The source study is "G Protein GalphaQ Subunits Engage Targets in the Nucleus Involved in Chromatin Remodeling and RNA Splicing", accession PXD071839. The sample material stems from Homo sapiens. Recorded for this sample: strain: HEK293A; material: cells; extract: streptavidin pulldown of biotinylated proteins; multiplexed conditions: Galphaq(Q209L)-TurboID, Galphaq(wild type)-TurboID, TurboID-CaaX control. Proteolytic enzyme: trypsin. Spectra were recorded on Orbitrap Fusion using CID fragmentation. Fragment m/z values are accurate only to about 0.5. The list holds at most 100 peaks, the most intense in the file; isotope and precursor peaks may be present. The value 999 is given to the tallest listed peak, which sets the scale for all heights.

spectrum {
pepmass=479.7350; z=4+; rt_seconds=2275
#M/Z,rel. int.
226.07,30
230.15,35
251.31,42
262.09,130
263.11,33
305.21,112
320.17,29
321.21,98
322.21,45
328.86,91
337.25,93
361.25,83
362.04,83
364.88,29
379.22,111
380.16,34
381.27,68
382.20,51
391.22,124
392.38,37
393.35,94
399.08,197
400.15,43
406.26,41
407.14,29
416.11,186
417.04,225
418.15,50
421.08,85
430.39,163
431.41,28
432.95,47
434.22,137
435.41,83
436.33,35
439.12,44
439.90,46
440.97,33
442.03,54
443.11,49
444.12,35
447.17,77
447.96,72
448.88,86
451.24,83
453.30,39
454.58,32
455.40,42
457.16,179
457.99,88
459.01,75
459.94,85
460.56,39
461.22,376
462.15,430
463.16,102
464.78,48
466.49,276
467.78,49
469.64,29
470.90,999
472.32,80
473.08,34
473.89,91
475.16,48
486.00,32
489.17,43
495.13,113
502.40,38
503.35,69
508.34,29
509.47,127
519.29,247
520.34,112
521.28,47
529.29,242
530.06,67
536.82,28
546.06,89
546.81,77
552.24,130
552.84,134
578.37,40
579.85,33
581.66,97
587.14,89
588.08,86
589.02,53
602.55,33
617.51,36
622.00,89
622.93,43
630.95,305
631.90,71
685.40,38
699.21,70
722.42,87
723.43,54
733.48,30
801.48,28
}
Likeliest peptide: [+304.2071]-ESGSGHSSGLGHQESR
Est. probability: 99%
Molecular formula: C70[13C]7H123N25[15N]2O30
Precursor error: +0.2 ppm
Backbone bonds with an ion: 10 of 15
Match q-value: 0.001
From protein: Hornerin (HRNR, Q86YZ3)
Position in protein: 575-590
Protein's organism: Homo sapiens
Termini: one end was not made by the enzyme
Fragment matches:
262.09 → y2
391.22 → y3
519.29 → y4
328.86 → y5++
529.29 → y10++
434.22 → b1
578.37 → b3
722.42 → b5
430.39 → b6++
473.89 → b7++
546.06 → b9++
630.95 → b11++
392.38 → y3 iso1
520.34 → y4 iso1